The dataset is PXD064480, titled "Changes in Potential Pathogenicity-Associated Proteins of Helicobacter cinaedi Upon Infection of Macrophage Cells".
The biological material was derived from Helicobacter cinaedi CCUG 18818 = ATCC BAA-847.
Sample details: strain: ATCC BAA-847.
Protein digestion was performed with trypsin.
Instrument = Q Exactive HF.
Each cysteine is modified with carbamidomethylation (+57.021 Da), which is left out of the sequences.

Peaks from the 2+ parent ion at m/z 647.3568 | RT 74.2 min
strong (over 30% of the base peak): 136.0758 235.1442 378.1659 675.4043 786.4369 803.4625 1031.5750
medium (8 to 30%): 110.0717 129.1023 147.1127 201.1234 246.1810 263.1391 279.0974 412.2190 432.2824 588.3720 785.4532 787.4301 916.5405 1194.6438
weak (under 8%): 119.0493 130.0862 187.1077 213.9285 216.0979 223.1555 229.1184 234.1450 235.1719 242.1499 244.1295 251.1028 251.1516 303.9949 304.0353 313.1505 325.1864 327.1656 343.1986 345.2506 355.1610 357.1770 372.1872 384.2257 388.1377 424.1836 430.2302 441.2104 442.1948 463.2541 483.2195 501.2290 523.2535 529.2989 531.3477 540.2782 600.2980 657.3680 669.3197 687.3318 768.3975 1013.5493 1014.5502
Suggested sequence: VYDIQSGVSVVK, very strong, 99%
Error: +1.1 ppm
Cleavages seen: 11 of 11
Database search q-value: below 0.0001
Protein match: Large ribosomal subunit protein uL1 (rplA, A0AAI8MNV4)
Residues: 21-32
Species: Helicobacter cinaedi
Order not fixed by the main ion series: none
Annotated peaks:
immonium Y 136.0758
a2 235.1442
b3 378.1659
y10 1031.5750
y7 675.4043
y8-NH3 786.4369
y8 803.4625
y4 432.2824
b2 263.1391
y9 916.5405
y6 588.3720
int(YD) 279.0974
int(DI-CO) 201.1234
y2 246.1810
y1 147.1127
y1-H2O 129.1023
y8-H2O 785.4532
y11 1194.6438
y1-NH3 130.0862
y10-NH3 1014.5502
int(IQ) 242.1499
int(DI) 229.1184
int(DIQ) 357.1770
int(SGV) 244.1295
y3 345.2506
int(YD-CO) 251.1028
int(QSGV) 372.1872
int(QS) 216.0979
int(VS) 187.1077
int(GVSV) 343.1986
y5 531.3477